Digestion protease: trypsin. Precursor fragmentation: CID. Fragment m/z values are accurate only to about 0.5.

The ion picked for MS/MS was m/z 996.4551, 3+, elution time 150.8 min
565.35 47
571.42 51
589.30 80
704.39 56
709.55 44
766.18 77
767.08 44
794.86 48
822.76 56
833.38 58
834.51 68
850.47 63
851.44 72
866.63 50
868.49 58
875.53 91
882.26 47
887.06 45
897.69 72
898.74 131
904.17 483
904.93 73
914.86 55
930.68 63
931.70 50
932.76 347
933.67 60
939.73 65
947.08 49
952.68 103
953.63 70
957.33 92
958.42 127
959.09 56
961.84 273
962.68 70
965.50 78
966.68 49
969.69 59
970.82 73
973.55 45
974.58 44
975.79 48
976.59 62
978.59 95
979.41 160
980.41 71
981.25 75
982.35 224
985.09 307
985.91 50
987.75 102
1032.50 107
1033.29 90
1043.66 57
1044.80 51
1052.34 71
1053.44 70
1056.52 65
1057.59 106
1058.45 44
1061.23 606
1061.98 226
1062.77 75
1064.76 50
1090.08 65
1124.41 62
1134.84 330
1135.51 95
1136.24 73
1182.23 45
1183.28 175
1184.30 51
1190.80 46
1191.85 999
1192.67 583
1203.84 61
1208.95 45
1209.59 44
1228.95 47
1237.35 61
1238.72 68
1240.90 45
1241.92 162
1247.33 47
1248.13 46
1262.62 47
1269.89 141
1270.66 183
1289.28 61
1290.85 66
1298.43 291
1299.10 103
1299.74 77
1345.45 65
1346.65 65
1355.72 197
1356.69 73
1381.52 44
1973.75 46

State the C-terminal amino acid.
Arginine, i.e. R.

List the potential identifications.
DYNGGVNFGTVDC[Carbamidomethyl]TIHGDLC[Carbamidomethyl]QVYNIR
Probability: 0.99

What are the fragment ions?
1191.85,y20++
1061.23,y18++
904.17,b17++ or y24+++
932.76,y15++
1134.84,y19++
1298.43,y23++
961.84,b18++
982.35,y16++
1269.89,y22++
958.42,y25+++
1032.50,y17++
589.30,b6-NH3
1124.41,b11
565.35,y4